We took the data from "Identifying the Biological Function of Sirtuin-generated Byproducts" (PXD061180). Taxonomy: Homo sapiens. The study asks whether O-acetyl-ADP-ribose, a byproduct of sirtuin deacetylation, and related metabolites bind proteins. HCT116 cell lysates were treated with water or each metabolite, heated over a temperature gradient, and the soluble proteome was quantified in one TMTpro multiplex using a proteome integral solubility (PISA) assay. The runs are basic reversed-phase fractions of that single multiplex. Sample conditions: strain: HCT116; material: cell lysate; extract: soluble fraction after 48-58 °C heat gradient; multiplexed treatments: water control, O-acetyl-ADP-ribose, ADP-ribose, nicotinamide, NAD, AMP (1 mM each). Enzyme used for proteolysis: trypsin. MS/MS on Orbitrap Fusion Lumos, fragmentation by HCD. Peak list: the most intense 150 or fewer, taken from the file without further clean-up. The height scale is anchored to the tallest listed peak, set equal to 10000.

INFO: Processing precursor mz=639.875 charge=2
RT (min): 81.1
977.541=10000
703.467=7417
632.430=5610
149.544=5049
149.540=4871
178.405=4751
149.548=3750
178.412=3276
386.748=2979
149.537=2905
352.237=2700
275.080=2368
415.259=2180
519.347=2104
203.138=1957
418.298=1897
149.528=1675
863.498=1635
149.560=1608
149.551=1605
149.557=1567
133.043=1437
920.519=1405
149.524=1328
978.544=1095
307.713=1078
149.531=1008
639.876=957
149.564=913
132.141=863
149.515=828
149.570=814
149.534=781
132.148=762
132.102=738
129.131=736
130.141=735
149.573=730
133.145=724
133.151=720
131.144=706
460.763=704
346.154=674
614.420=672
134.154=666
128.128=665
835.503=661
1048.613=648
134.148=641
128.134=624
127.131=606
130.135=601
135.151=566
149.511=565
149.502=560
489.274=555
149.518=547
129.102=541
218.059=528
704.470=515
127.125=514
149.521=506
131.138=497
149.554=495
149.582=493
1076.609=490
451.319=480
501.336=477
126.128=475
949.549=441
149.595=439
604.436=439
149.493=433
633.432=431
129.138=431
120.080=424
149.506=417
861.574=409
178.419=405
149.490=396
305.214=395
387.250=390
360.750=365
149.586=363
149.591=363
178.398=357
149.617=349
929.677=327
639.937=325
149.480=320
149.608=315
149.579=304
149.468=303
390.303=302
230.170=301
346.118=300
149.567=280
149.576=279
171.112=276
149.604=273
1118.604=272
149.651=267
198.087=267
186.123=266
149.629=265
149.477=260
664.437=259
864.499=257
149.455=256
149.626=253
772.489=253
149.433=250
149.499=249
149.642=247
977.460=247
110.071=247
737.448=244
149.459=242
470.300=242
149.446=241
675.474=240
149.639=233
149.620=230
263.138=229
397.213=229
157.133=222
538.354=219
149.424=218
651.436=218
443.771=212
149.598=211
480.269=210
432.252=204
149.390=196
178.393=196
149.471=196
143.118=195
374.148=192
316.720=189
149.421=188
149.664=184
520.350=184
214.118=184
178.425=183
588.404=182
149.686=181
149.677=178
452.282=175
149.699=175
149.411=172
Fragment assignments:
126.128  reporter
127.125  reporter
127.131  reporter
128.128  reporter
128.134  reporter
129.131  reporter
129.138  reporter
130.135  reporter
130.141  reporter
131.138  reporter
131.144  reporter
132.141  reporter
132.148  reporter
133.043  Imm-C(cam)
133.145  reporter
133.151  reporter
134.148  reporter
134.154  reporter
135.151  reporter
203.138  y(2)
214.118  internal GGV
275.080  internal C[+57.0215]GG
305.214  cleaved tag
346.118  internal AC[+57.0215]GG
374.148  internal C[+57.0215]GGV
390.303  a(1)
418.298  b(1)
501.336  b(2)-18
519.347  b(2)
520.350  b(2) isotope
604.436  a(3)
614.420  b(3)-18
632.430  b(3)
633.432  b(3) isotope
639.876  precursor(2+)
675.474  a(4)
703.467  b(4)
704.470  b(4) isotope
835.503  a(5)
863.498  b(5)
864.499  b(5) isotope
920.519  b(6)
949.549  a(7)
977.541  b(7)
978.544  b(7) isotope
1048.613  a(8)
1076.609  b(8)
Call: [+304.2071]-LTLAC[+57.0215]GGVAL, 99%
Mods: a TMTpro tag on the N-terminus and carbamidomethylation on C5; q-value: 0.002; Taxon: Homo sapiens; Neutral mass: 1277.735 Da; Residues the ladder does not order: A9-L10